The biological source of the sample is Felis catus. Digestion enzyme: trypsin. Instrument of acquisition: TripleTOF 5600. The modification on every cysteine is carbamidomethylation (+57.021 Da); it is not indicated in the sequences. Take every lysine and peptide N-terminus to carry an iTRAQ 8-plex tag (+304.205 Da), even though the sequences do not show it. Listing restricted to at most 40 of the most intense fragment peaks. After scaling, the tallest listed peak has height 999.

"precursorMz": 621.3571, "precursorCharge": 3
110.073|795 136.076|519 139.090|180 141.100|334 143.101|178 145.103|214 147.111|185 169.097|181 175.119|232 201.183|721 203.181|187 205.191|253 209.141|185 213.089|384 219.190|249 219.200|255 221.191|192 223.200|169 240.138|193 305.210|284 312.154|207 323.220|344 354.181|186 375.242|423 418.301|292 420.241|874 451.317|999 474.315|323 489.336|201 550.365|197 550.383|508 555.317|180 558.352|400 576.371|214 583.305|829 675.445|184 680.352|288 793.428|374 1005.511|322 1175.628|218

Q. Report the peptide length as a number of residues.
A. The peptide is 11 residues long.

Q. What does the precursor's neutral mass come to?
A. It comes to 1861.049 Da, via (m/z − 1.00728) × 3.

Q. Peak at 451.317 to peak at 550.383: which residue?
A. Between the peaks lies a gap of 99.066, matching valine (V), for which the residue mass is 99.068.

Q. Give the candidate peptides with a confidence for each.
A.
  DYPLPDVAHVK	0.99

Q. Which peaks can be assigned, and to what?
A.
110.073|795 [imm. H] 136.076|519 [imm. Y] 139.090|180 [n/a] 141.100|334 [n/a] 143.101|178 [n/a] 145.103|214 [n/a] 147.111|185 [n/a] 169.097|181 [n/a] 175.119|232 [n/a] 201.183|721 [n/a] 203.181|187 [n/a] 205.191|253 [n/a] 209.141|185 [n/a] 213.089|384 [n/a] 219.190|249 [n/a] 219.200|255 [n/a] 221.191|192 [n/a] 223.200|169 [n/a] 240.138|193 [n/a] 305.210|284 [intact tag] 312.154|207 [internal-PDV] 323.220|344 [n/a] 354.181|186 [n/a] 375.242|423 [n/a] 418.301|292 [n/a] 420.241|874 [b1] 451.317|999 [y1] 474.315|323 [n/a] 489.336|201 [n/a] 550.365|197 [n/a] 550.383|508 [y2] 555.317|180 [a2] 558.352|400 [n/a] 576.371|214 [n/a] 583.305|829 [b2] 675.445|184 [n/a] 680.352|288 [b3] 793.428|374 [b4] 1005.511|322 [b6] 1175.628|218 [b8]

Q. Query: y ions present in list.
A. y1 and y2.

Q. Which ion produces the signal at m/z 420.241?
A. The ion observed at m/z 420.241 is b1. It represents the first residue (D), charge 1+.